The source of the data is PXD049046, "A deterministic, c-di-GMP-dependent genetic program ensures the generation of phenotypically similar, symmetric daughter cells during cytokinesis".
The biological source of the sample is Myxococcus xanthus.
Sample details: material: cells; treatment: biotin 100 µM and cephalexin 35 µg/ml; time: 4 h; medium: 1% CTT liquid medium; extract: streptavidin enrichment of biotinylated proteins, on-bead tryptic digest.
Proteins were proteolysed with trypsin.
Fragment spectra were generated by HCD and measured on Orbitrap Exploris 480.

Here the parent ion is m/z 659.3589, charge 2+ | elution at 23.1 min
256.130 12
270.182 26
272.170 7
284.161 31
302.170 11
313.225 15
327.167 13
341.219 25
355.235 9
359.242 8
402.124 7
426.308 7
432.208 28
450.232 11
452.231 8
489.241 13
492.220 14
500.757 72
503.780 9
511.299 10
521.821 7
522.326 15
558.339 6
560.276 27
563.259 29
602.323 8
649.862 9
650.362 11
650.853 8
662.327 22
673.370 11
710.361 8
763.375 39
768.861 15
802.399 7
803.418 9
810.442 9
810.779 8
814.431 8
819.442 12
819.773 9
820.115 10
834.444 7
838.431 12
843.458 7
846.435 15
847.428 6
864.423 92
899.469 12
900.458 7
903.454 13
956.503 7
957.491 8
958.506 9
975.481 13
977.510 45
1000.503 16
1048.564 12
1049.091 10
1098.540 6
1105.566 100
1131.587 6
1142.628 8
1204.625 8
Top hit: LVGAITTVAGMER
Est. probability: 90%
Other contenders: none close
PTMs: none | Error: -6.8 ppm | Intensity explained: 46% | Measured neutral mass: 1316.703 Da | Stretches of unproven order: G10-R13
Explained peaks: 270.182 [b3], 284.161 [int. TTV-H2O], 302.170 [int. TTV], 313.225 [a4], 341.219 [b4], 492.220 [y4], 563.259 [y5], 650.362 [parent-H2O(2+)], 650.853 [parent-NH3(2+)], 662.327 [y6], 763.375 [y7], 864.423 [y8], 977.510 [y9], 1105.566 [y11], 1204.625 [y12]